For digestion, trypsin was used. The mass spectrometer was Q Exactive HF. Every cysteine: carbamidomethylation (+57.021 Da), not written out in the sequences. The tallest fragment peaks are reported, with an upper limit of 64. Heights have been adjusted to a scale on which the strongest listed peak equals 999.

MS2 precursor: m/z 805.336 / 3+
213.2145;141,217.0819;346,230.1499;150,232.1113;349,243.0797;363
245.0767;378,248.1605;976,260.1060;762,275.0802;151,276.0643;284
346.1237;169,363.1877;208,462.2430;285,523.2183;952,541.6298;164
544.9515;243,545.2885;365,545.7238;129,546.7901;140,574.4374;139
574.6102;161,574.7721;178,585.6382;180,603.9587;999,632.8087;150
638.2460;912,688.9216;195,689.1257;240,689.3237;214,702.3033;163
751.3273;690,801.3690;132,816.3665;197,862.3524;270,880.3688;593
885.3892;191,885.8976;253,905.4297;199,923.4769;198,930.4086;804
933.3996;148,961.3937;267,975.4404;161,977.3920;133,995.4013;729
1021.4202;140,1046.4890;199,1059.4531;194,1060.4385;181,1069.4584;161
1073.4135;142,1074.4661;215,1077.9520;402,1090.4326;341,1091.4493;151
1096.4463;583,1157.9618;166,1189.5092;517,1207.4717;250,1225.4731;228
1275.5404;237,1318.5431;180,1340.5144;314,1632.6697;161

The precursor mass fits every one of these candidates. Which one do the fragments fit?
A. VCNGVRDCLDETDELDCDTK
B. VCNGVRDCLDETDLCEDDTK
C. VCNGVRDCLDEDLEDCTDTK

Best fit: A
b and y ions that find a matching peak: 17 for A, 15 for B and 13 for C.

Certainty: confident, 99%
Assigned peaks:
ion	m/z
internal TD	217.0819
y2-H2O	230.1499
a2	232.1113
internal DE	245.0767
y2	248.1605
b2	260.1060
internal CN	275.0802
internal DC	276.0643
internal DET	346.1237
y3	363.1877
y4	523.2183
y5	638.2460
y6	751.3273
b7	801.3690
y7-H2O	862.3524
y7	880.3688
a8	933.3996
b8	961.3937
y8-H2O	977.3920
y8	995.4013
y18++	1077.9520
y9	1096.4463
y19++	1157.9618
b10	1189.5092
y10-H2O	1207.4717
y10	1225.4731
b11	1318.5431
y11	1340.5144